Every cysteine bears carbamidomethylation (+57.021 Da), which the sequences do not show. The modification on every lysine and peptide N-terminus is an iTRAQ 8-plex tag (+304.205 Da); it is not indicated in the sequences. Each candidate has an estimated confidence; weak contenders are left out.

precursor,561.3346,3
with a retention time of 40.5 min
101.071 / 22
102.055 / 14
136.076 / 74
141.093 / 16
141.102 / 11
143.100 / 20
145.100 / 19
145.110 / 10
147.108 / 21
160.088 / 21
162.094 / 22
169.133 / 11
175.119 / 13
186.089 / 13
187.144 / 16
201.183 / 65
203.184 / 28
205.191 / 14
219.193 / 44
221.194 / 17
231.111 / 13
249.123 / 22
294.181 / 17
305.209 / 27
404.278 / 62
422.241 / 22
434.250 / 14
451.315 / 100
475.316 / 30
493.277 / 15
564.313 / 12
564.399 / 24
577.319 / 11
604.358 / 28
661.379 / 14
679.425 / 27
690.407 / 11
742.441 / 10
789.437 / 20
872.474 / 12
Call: VAEGQTLDLK, probability 99%
Elemental formula: C60[13C]14H128N18[15N]2O23
Calculated monoisotopic mass: 1680.9872 Da
Cleavages seen: 8 of 9
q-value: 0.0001
From protein: Basement membrane-specific heparan sulfate proteoglycan core protein (HSPG2, P98160)
Residues: 2838-2847
Organism: Homo sapiens
Observed mass: 1680.982 Da
Assigned peaks: 101.07 is immonium Q, 102.06 is immonium E, 305.21 is tag ion, 404.28 is b(1), 451.32 is y(1), 475.32 is b(2), 564.40 is y(2), 604.36 is b(3), 661.38 is b(4), 679.43 is y(3), 789.44 is b(5), 872.47 is b(6)-H2O

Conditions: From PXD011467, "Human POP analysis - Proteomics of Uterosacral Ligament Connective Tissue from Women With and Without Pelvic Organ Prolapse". The sample originates from Homo sapiens. Experimental condition: material: uterosacral ligament connective tissue. The proteins underwent trypsin digestion. For these measurements the instrument was Q Exactive.